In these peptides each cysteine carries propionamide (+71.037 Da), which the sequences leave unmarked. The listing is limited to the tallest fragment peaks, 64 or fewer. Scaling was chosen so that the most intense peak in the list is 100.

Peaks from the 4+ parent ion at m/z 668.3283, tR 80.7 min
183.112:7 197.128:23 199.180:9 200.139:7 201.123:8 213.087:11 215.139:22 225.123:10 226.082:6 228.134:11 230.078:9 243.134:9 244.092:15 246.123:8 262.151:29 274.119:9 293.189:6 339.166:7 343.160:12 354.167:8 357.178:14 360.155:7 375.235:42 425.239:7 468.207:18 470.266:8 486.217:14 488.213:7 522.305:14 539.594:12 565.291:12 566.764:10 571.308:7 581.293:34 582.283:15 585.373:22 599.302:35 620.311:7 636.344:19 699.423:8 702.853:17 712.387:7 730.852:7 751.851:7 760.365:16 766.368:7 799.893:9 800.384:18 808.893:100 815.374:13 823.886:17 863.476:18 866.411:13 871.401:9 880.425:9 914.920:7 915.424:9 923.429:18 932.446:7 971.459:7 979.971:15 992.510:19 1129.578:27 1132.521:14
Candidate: EIENLILNDPDFQHENLNFLSR
Probability correct: 90%
Modified residues: none
Chemical formula: C118H180N32O39
Calculated mass: 2669.3085 Da
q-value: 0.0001
Protein: Peroxisomal acyl-coenzyme A oxidase 1 (ACOX1, Q3SZP5)
Protein positions: 35-56
Protein's organism: Bos taurus
Measured neutral mass: 2669.284 Da
Assigned peaks: 262.151 y2 | 375.235 y3 | 522.305 y4 | 636.344 y5 | 863.476 y7 | 992.510 y8 | 1129.578 y9 | 565.291 y9(2+) | 702.853 y11(2+) | 760.365 y12(2+) | 808.893 y13(2+) | 539.594 y13(3+) | 866.411 y14(2+) | 923.429 y15(2+) | 979.971 y16(2+) | 243.134 b2 | 486.217 b4 | 599.302 b5 | 712.387 b6 | 620.311 y10-H2O(2+) | 751.851 y12-NH3(2+) | 799.893 y13-H2O(2+) | 800.384 y13-NH3(2+) | 914.920 y15-NH3(2+) | 971.459 y16-NH3(2+) | 225.123 b2-H2O | 354.167 b3-H2O | 468.207 b4-H2O | 581.293 b5-H2O | 582.283 b5-NH3 | 215.139 a2 | 571.308 a5 | 183.112 internal LS-H2O | 200.139 internal NL-CO | 201.123 internal LS | 213.087 internal DP | 226.082 internal EN-H2O | 228.134 internal NL | 230.078 internal ND | 244.092 internal EN | 339.166 internal IEN-H2O | 343.160 internal LND | 357.178 internal IEN | 360.155 internal PDF | 488.213 internal PDFQ | 915.424 y15-NH3(2+) 13C

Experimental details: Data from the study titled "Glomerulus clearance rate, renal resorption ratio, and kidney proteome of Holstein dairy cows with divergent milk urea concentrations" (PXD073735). Source organism: Bos taurus. Proteins were cut into peptides with trypsin. The measurements were made on Q Exactive HF.